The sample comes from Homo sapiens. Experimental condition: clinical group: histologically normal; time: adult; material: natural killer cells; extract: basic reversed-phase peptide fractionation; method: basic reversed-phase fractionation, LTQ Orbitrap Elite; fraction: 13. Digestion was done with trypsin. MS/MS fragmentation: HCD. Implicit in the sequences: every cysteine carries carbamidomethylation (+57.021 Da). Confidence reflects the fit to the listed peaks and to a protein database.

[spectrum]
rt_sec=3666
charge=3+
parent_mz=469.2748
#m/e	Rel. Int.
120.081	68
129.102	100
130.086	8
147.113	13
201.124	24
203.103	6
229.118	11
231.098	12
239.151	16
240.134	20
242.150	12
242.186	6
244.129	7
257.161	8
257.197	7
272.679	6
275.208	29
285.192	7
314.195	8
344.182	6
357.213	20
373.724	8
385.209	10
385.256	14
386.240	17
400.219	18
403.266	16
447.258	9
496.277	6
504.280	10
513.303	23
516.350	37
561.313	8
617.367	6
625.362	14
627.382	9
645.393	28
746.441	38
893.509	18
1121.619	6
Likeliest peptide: [Carbamyl]-LKDLFTELQKK 0.99
Precursor error: +3.5 ppm
Matched intensity: 91%
Protein match: Integrin alpha-L (ITGAL, P20701)
Position in protein: 320-330
Precursor neutral mass: 1404.803 Da
Residues the ladder does not order: none
Marked peaks: 129.10 is a1, 120.08 is immonium F, 746.44 is y6, 516.35 is y4, 275.21 is y2, 645.39 is y5, 201.12 is internal DL-CO, 513.30 is b4, 357.21 is internal KDL, 400.22 is b3, 893.51 is y7, 386.24 is y3-NH3, 403.27 is y3, 385.26 is y3-H2O, 625.36 is y10++, 147.11 is y1, 231.10 is internal TE, 242.15 is internal LQ, 229.12 is internal DL, 504.28 is internal KDLF, 627.38 is y5-H2O, 447.26 is y7++, 130.09 is y1-NH3, 373.72 is y6++, 561.31 is y9++, 257.16 is internal QK, 314.20 is y5-H2O++, 285.19 is b2, 244.13 is internal KD, 257.20 is a2, 496.28 is b4-NH3, 344.18 is internal TEL, 1121.62 is y9, 203.10 is internal TE-CO